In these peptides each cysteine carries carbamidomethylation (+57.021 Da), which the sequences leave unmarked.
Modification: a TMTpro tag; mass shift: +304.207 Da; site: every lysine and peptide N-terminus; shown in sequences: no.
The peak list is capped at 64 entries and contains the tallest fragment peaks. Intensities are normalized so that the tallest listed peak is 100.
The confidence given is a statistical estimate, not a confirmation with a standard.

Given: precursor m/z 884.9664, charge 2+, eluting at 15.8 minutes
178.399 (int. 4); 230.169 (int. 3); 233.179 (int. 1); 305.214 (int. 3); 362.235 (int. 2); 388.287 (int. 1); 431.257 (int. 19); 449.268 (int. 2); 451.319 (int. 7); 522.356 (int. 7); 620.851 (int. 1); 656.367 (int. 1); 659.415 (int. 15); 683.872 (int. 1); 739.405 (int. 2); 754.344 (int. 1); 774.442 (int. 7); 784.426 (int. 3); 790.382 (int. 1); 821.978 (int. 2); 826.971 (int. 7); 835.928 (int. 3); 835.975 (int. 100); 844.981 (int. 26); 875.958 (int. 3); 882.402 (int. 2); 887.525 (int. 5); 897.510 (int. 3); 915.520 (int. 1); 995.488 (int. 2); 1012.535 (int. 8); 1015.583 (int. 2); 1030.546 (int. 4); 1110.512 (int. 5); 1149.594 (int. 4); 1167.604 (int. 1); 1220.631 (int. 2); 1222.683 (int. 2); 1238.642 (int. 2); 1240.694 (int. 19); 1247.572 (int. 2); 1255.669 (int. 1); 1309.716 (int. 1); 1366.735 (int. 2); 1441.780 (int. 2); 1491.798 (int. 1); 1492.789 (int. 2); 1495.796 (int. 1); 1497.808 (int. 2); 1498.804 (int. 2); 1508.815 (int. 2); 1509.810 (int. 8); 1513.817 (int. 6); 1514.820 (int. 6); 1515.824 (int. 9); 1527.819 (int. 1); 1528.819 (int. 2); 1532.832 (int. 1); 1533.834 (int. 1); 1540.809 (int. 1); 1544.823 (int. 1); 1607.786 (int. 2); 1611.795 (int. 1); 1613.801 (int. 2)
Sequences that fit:
1) GS(+79.97)PQQIDHAK (very strong)
Error: +0.9 ppm | Cleavages seen: 8 of 9 | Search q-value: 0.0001 | Protein: Far upstream element-binding protein 2 (KHSRP, Q92945) | Protein positions: 479-488 | Measured neutral mass: 1767.918 Da
Peak identities: 305.214 (tag ion) | 362.235 (b1) | 431.257 (b2-98) | 451.319 (y1) | 522.356 (y2) | 620.851 (y8^2) | 656.367 (b4-98) | 659.415 (y3) | 754.344 (b4) | 774.442 (y4) | 784.426 (b5-98) | 835.975 (precursor-98^2) | 875.958 (precursor-18^2) | 882.402 (b5) | 887.525 (y5) | 897.510 (b6-98) | 995.488 (b6) | 1012.535 (b7-98) | 1015.583 (y6) | 1110.512 (b7) | 1149.594 (b8-98) | 1220.631 (b9-98) | 1222.683 (y8-18) | 1240.694 (y8) | 1247.572 (b8) | 1309.716 (y9-98)

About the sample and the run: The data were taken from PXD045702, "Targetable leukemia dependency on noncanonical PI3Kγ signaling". Sample species: Homo sapiens. Recorded for this sample: extract: phosphopeptide enrichment (Fe-NTA). The peptides result from digestion with trypsin. MS2 spectra: HCD, acquired on Orbitrap Fusion Lumos.